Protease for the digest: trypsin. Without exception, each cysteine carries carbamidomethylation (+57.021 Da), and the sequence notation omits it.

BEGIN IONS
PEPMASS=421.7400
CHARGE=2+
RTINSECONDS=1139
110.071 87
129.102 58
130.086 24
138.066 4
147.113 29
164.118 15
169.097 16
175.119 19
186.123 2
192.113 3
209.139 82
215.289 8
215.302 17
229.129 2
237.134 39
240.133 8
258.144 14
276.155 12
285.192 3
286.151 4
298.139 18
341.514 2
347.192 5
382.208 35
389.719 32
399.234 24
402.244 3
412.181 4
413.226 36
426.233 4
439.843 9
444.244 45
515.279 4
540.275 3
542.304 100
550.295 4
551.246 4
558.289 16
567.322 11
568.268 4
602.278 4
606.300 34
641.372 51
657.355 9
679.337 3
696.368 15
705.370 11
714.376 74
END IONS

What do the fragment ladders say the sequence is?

Precursor m/z 421.7400, charge 2+, neutral mass 841.465 Da.

y series | from C-terminus | start H2O + H+ (19.018):
y1 147.113: +128.095 = K
y2 276.155: +129.042 = a mass that would fit E
y3 347.192: +71.037 = A
y4 444.244: +97.052 = P
y5 558.289: +114.045 = N
y6 657.355: +99.066 = V
y7 714.376: +57.021 = G
Intact peptide (MH+) less the final y ion: 128.10 = K

b series, N-terminal residue first, counted from a proton (1.007):
b2 186.123: +185.116 = a gap consistent with G + K
b3 285.192: +99.069 = V
b4 399.234: +114.042 = N
b6 567.322: +168.088 = a gap consistent with A + P
b7 696.368: +129.046 = a mass that would fit E
Last b ion to MH+ minus water: 128.09 = K

Combined: KGVNPA<129.046>K. These steps give only the mass of each gap.

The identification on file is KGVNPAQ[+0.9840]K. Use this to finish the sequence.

Q[+0.9840] weighs 129.043, for the gap of 129.046.
The peptide's calculated mass is 841.466 Da.

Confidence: 99%
What each peak is:
* 147.113 = y1 +K
* 276.155 = y2 +Q[+0.9840]
* 347.192 = y3 +A
* 444.244 = y4 +P
* 558.289 = y5 +N
* 657.355 = y6 +V
* 714.376 = y7 +G
* 186.123 = b2 +KG
* 285.192 = b3 +V
* 399.234 = b4 +N
* 567.322 = b6 +PA
* 696.368 = b7 +Q[+0.9840]
* 129.102 = y1-H2O
* 130.086 = y1-NH3
* 258.144 = y2-H2O
* 426.233 = y4-H2O
* 169.097 = b2-NH3
* 382.208 = b4-NH3
* 240.133 = b5-NH3(2+)
* 550.295 = b6-NH3
* 679.337 = b7-NH3
* 413.226 = p-NH3(2+)
* 298.139 = internal-PAQ[+0.9840]
* 412.181 = internal-NPAQ[+0.9840]